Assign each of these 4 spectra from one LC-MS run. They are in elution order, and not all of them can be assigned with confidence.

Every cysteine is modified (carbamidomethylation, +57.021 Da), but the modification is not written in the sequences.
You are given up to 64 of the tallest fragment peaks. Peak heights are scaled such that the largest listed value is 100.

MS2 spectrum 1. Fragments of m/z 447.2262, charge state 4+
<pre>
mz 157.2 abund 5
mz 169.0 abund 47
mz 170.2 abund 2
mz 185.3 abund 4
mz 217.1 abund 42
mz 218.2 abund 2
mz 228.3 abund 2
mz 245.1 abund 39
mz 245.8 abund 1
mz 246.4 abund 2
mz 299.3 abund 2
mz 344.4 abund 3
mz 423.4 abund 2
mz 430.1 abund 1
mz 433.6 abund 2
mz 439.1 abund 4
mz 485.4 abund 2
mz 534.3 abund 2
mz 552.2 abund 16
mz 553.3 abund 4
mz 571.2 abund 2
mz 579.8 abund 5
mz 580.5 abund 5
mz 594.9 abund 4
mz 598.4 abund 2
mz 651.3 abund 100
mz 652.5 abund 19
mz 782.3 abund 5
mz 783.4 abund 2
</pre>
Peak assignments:
- y7++, 423.4
- y10++ +QSQ, 594.9
- b4, 485.4
- y11++ or b11++, 651.3
ID: ELLELQSQQACTHTK [90%]

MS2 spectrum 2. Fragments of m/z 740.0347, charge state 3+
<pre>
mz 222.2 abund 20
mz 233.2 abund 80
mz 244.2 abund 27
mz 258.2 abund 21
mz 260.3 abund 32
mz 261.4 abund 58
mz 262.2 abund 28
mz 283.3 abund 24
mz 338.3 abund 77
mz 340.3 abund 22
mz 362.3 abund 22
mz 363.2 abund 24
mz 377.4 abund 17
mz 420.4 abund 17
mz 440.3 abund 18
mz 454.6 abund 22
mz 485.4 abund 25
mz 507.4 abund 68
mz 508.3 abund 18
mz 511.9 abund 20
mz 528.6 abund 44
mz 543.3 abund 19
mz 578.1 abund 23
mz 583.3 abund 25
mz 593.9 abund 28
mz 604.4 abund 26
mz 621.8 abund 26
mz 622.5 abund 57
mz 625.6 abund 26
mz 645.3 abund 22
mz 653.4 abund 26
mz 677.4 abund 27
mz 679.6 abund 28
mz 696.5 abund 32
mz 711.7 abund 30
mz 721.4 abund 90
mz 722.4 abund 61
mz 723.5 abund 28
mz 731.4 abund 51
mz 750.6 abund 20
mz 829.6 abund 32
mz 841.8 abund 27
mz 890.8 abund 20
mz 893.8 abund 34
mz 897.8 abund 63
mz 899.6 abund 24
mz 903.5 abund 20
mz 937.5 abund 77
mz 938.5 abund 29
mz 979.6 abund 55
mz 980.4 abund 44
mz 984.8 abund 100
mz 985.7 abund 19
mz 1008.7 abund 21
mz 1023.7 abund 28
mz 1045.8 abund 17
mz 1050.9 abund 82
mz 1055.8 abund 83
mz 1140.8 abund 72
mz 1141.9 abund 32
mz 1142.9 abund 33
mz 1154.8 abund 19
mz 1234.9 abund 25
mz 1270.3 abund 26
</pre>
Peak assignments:
- y2 +LK, 260.3
- y3 +C, 420.4
- y4 +S, 507.4
- y5 +D, 622.5
- y6 +K, 750.6
- y7 +F, 897.8
- y8 +S, 984.8
- y9 +A, 1055.8
- y9++, 528.6
- y14++, 829.6
- y15++ +K, 893.8
- y17++ +GD, 979.6
- b2 +LF, 261.4
- b8, 937.5
- b11 +LLA, 1234.9
- y5-H2O, 604.4
- a2, 233.2
- y4 isotope, 508.3
- b8 isotope, 938.5
- y8 isotope, 985.7
ID: LFGDKTCDLLASFKDSCLK [99%]

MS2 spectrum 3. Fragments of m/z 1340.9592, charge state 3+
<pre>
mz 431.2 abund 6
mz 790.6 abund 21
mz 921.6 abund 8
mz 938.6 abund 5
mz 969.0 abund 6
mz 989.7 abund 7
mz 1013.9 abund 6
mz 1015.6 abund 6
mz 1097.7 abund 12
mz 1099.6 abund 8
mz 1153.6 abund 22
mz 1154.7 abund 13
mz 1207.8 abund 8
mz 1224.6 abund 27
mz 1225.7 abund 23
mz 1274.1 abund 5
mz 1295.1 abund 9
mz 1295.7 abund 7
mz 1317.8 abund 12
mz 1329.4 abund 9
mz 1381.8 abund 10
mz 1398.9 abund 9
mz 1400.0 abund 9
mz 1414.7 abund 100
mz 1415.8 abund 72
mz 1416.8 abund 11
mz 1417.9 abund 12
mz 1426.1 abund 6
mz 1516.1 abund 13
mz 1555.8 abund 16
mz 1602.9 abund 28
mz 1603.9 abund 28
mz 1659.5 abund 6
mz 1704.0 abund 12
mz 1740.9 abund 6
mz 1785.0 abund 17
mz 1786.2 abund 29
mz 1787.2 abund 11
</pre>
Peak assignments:
- y9, 1097.7
- y11 +GY, 1317.8
- y12 +P, 1414.7
- y13 +T, 1516.1
- y14 +S, 1602.9
- y15 +T, 1704.0
- b6, 790.6
- b9 +FSE, 1153.6
- b13, 1555.8
- b15 +TQ, 1785.0
- b10-NH3, 1207.8
- b9 isotope, 1154.7
- y12 isotope, 1415.8
- y14 isotope, 1603.9
ID: EFIERDFSEAPSFTQPLADHTSTPGYSTQLFCSVR [90%]

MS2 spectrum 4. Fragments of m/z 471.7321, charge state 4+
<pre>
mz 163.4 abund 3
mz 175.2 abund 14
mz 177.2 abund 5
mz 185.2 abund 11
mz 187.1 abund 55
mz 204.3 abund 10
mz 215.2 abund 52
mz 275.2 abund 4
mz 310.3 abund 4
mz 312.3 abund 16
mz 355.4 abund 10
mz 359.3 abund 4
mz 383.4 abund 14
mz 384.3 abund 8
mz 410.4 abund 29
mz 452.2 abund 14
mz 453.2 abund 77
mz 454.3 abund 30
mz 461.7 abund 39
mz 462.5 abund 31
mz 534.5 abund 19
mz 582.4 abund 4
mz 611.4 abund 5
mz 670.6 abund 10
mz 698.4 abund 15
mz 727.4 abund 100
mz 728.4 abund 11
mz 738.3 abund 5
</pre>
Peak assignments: none
ID: no peptide assigned

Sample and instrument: The six runs appear to be processed protein search outputs from a series of related acquisitions on one instrument. Digestion protease: trypsin. Fragment m/z values are accurate only to about 0.5.